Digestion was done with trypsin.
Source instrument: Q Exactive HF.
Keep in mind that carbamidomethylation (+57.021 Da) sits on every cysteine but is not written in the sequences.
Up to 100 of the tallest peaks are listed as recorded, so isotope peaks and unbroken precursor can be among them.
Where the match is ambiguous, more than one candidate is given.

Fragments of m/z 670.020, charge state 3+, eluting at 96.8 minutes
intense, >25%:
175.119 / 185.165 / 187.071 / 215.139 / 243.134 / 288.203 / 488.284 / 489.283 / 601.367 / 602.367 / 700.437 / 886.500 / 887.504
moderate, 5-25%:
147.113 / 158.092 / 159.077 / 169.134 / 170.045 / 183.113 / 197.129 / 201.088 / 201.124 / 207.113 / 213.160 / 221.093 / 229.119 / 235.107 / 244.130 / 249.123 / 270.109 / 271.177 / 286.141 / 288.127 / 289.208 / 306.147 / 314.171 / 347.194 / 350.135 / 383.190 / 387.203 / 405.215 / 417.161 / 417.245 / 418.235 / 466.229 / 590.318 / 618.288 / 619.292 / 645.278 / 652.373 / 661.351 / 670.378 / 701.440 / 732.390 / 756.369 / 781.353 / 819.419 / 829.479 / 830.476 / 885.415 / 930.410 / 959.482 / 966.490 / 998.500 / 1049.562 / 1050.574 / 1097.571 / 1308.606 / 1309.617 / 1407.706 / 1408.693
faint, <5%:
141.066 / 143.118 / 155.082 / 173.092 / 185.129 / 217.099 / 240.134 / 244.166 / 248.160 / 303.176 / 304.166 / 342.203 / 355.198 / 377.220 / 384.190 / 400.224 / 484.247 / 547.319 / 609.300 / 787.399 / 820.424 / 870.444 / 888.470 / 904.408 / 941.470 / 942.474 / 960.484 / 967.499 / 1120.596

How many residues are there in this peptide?
Length: 19 residues.

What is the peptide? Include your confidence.
VGFTPVGETAYGEVIAEIR [confident]

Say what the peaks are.
601.367 y5 | 488.284 y4 | 288.203 y2 | 886.500 y8 | 175.119 y1 | 700.437 y6 | 489.283 y4 iso1 | 602.367 y5 iso1 | 187.071 int(GE) | 887.504 y8 iso1 | 215.139 int(EI-CO) | 243.134 int(EI) | 185.165 int(VI-CO) | 417.245 y3 | 383.190 int(PVGE) | 197.129 int(PV) | 169.134 int(PV-CO) | 701.440 y6 iso1 | 213.160 int(VI) | 350.135 int(YGE) | 159.077 int(GE-CO) | 207.113 int(AY-CO) | 1049.562 y9 | 405.215 b4 | 221.093 int(YG) | 829.479 y7 | 271.177 y2-NH3 | 959.482 b10 | 289.208 y2 iso1 | 286.141 int(VGE) | 1050.574 y9 iso1 | 249.123 int(FT) | 201.088 int(AE) | 1308.606 b13 | 314.171 int(IAE) | 235.107 int(AY) | 306.147 int(GFT) | 158.092 y1-NH3 | 387.203 b4-H2O | 830.476 y7 iso1 | 384.190 int(PVGE) iso1 | 960.484 b10 iso1 | 941.470 b10-H2O | 342.203 int(EVI) | 304.166 b3 | 185.129 int(IA) | 377.220 a4 | 942.474 b10-H2O iso1 | 173.092 int(TA) | 787.399 b8 | 1120.596 y10 | 355.198 int(TPVG) | 870.444 b9-H2O | 155.082 int(TA-H2O)
Apparently also in the isolation window: VETDAELDGIFSAATAAAEK [z=3] - 147.113 y1 | 229.119 b2 | 347.194 y3 | 590.318 y6 | 661.351 y7 | 732.390 y8 | 819.419 y9 | 930.410 b9 | 966.490 y10